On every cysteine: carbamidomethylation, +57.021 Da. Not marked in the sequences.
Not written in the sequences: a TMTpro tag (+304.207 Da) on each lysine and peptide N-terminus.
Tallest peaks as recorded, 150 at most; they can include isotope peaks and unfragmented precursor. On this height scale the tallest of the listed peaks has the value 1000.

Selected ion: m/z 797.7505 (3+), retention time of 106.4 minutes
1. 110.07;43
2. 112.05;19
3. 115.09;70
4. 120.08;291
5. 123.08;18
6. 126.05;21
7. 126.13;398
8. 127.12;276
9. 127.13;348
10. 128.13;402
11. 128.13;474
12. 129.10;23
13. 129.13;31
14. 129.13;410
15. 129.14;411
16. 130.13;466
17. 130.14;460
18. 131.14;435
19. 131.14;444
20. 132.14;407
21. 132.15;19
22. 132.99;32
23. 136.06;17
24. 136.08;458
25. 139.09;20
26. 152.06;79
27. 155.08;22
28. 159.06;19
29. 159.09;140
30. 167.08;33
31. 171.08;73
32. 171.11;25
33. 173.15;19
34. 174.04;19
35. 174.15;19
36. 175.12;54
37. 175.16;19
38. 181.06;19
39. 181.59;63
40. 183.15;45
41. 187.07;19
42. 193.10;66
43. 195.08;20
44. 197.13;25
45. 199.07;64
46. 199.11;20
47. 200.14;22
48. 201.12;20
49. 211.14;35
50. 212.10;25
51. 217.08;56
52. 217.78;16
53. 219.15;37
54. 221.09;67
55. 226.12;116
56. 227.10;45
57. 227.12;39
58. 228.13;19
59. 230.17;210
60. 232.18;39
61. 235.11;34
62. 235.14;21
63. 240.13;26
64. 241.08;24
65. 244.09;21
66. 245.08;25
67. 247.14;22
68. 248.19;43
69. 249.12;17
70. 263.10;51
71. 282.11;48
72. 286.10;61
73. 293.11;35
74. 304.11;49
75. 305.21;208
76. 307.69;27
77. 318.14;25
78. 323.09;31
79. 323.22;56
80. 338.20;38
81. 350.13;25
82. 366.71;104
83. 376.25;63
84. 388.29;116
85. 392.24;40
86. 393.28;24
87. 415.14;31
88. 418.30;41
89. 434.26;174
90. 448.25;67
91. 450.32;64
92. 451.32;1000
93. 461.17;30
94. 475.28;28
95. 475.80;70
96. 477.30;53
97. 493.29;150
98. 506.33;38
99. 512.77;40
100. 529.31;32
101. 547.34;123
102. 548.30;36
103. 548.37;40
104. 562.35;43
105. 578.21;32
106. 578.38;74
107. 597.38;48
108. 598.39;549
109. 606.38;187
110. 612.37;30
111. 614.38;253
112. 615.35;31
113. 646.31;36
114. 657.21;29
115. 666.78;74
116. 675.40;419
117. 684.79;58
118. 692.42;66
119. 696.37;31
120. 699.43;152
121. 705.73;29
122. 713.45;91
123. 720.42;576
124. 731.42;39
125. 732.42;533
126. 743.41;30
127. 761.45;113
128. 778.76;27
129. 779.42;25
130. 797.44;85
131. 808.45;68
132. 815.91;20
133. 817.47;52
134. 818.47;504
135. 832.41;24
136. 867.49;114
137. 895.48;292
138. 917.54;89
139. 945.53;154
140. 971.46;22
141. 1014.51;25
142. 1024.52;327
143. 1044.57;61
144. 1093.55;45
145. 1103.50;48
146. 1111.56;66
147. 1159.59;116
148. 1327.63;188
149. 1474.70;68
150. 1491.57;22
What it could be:
* ELQGYESTDFVGYFK: 99%
Elemental formula: C99[13C]14H165N19[15N]4O33 | Backbone bonds with an ion: 13 of 14 | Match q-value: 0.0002 | Protein match: Scinderin (Scin, Q60604) | Residues: 98-112 | Taxon: Mus musculus | Precursor neutral mass: 2390.230 Da | Order not fixed by the main ion series: T8-D9
Matched peaks: 451.32 is y1, 598.39 is y2, 732.42 is b4, 818.47 is y4, 128.13 is reporter ion, 130.13 is reporter ion, 130.14 is reporter ion, 136.08 is immonium Y, 131.14 is reporter ion, 131.14 is reporter ion, 675.40 is b3, 129.14 is reporter ion, 129.13 is reporter ion, 132.14 is reporter ion, 128.13 is reporter ion, 126.13 is reporter ion, 127.13 is reporter ion, 1024.52 is b6, 895.48 is b5, 120.08 is immonium F, 127.12 is reporter ion, 305.21 is cleaved tag, 1327.63 is b9, 434.26 is b1, 547.34 is b2, 867.49 is a5, 761.45 is y3, 917.54 is y5, 1474.70 is b10, 221.09 is internal-GY, 1111.56 is b7, 193.10 is internal-GY-CO, 199.07 is internal-ES-H2O, 286.10 is internal-STD-H2O, 217.08 is internal-ES, 304.11 is internal-STD, 1093.55 is b7-H2O, 219.15 is internal-FV-CO, 293.11 is internal-YE, 129.13 is reporter ion, 350.13 is internal-GYE, 247.14 is internal-FV, 132.15 is reporter ion

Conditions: Source organism: Mus musculus. Sample conditions: material: chondrocytes; extract: phosphopeptide enriched (Fe-NTA); fraction: 03. The sample was digested using trypsin. MS used: Orbitrap Fusion Lumos.